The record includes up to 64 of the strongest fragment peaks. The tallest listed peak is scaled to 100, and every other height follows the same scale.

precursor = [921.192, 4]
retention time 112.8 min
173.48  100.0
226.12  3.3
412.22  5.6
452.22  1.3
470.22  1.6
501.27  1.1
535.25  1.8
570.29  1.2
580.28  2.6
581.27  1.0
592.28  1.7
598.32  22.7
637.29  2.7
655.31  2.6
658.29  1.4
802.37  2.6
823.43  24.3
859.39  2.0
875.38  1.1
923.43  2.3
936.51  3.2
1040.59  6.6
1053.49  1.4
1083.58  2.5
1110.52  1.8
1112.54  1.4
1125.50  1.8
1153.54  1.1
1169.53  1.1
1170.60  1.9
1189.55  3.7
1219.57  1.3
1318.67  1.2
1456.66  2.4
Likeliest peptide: TGDAGPVGPP(ox)GPP(ox)GP(ox)PGPPGPPSGGFDFSFLPQPPQEK
Probability correct: 15%
Not ruled out: TGDAGPVGPP(ox)GP(ox)PGPP(ox)GPPGPPSGGFDFSFLPQPPQEK (15%); something unlisted (70%)
Positional isomers that this scan does not fully resolve.
Observed mass: 3680.739 Da
Fragment ions (top candidate): 226.12 AGP internal | 412.22 y7^2 | 452.22 PPQE internal | 501.27 y4 | 535.25 PP(ox)GPP(ox)G internal | 580.28 b7-H2O | 598.32 y5 | 637.29 b8-H2O | 655.31 b8 | 823.43 y7 | 936.51 y8 | 1083.58 y9 | 1170.60 y10 | 1189.55 b14 | 1456.66 b17

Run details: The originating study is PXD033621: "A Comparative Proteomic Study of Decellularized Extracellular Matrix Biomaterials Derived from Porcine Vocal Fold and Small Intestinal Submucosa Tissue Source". Sample organism: Sus scrofa. The sample: material: vocal fold; treatment: decellularized. Proteins were cut into peptides with trypsin. MS/MS acquired on Orbitrap Fusion.